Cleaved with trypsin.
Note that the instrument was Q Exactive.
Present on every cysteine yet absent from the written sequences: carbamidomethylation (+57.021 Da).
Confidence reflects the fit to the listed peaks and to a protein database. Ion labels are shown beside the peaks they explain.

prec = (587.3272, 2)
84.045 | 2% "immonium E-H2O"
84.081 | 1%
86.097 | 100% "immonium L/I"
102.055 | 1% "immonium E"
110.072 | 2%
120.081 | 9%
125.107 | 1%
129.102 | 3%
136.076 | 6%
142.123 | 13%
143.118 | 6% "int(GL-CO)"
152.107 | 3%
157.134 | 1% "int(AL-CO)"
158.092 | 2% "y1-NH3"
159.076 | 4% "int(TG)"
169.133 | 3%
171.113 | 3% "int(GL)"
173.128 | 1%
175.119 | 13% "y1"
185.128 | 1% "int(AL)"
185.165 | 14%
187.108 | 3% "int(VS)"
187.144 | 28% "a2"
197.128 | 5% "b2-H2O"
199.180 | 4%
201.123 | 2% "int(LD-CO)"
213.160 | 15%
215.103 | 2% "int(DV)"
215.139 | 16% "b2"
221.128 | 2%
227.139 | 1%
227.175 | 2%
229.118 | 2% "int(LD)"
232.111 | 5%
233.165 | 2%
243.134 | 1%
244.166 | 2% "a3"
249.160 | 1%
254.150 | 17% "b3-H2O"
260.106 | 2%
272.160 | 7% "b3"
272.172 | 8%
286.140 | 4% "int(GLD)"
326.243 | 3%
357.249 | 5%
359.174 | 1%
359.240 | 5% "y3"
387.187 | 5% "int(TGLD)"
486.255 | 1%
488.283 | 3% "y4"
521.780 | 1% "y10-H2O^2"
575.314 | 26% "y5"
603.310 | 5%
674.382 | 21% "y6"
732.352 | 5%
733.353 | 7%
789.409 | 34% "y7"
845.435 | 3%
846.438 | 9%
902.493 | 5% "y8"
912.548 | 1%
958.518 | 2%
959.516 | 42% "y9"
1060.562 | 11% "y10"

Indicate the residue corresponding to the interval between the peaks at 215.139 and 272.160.
Delta = 57.021; match: glycine (G) (residue mass 57.021).

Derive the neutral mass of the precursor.
The expression (m/z − 1.00728) × 2 evaluates to 1172.640 Da.

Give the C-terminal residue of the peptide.
Arginine, R.

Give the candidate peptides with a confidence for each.
ITGLDVSEALR
Confidence: confident, 99%

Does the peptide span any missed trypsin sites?
None present.

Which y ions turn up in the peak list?
y1, y3, y4, y5, y6, y7, y8, y9 and y10.